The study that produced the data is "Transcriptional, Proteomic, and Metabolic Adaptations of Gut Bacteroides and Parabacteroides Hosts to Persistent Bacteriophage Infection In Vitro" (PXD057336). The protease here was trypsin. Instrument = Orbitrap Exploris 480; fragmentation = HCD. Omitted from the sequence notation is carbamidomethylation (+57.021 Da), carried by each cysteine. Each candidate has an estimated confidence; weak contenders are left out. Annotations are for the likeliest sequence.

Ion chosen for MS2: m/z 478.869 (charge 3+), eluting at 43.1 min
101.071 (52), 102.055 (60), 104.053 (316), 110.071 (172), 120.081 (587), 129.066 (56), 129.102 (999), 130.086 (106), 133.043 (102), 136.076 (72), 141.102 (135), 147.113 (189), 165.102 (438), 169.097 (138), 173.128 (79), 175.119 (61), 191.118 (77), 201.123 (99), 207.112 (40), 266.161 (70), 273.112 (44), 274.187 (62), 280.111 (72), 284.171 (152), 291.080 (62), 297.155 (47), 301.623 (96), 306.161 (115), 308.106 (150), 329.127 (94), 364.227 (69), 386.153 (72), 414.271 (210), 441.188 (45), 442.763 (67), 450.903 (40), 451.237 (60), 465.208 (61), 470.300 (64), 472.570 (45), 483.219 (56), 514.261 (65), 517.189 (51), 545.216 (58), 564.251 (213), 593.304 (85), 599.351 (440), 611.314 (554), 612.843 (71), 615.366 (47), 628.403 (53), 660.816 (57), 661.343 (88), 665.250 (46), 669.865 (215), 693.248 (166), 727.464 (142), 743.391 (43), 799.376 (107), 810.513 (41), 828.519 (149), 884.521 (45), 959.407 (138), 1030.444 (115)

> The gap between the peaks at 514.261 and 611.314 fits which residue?
For a gap of 97.053, the match is proline (P), with residue mass 97.053.

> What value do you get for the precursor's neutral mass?
With 1.00728 as the proton mass, (m/z − 1.00728) × 3 = 1433.585 Da.

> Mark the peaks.
102.055 is imm(E), 104.053 is imm(M), 110.071 is imm(H), 120.081 is imm(F), 129.102 is y1-H2O, 130.086 is y1-NH3, 133.043 is imm(C(cam)), 147.113 is y1, 207.112 is y3 2+, 266.161 is y2-H2O, 280.111 is a2, 284.171 is y2, 297.155 is y5-H2O 2+, 306.161 is y5 2+, 308.106 is b2, 329.127 is internal CPA, 465.208 is internal PTEH, 514.261 is y4, 517.189 is internal PACGM, 564.251 is y10 2+, 593.304 is y5-H2O, 611.314 is y5, 665.250 is a6, 693.248 is b6, 799.376 is y7, 959.407 is y8, 1030.444 is y9

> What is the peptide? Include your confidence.
FCPACGMPTEHK
Confidence: very strong, 99%
Likely co-fragmented peptide: KTVTIPAVK [z=2] - 414.271 is y4, 628.403 is y6, 810.513 is b8, 828.519 is y8